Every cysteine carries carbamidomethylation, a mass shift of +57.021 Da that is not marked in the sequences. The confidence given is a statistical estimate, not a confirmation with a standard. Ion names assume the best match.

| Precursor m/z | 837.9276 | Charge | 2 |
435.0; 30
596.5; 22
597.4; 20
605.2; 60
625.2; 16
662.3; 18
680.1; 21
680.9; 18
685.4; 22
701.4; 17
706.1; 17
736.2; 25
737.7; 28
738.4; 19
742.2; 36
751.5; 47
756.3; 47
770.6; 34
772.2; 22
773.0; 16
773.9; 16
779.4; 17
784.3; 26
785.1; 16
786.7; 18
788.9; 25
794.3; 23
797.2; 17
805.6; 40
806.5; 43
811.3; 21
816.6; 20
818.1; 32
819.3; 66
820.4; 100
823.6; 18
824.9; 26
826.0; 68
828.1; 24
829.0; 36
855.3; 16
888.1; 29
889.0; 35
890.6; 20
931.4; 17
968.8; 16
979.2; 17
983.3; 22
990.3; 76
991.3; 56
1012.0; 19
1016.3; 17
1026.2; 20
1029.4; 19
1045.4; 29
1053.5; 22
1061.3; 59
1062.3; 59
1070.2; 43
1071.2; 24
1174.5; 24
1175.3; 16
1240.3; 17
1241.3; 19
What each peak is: 435.0 (y3); 605.2 (y5); 737.7 (y14++); 742.2 (b8); 794.3 (y15++); 829.0 (p-H2O++); 990.3 (y9); 991.3 (y9 iso1); 1061.3 (y10); 1070.2 (b11); 1071.2 (b11 iso1); 1174.5 (y11); 1175.3 (y11 iso1)
Best match: SLDQGLAGDNVGLLM[+15.9949]R (99%)
PTMs: oxidation on M15; Chemical formula: C69H119N21O25S; Precursor mass error: -0.0 ppm; Cleavages seen: 8 of 15; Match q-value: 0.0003; From protein: Elongation factor Tu (KP509_33G051100, A0A8T2QRC7); Position in protein: 321-336

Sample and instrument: Sample: Ceratopteris richardii. Conditions of this sample: run type: fraction series; material: frond extract; extract: native extract, size exclusion chromatography. The digest was prepared with trypsin. Instrument used: Orbitrap Fusion. The fragment scans are low resolution (about ±0.5 m/z).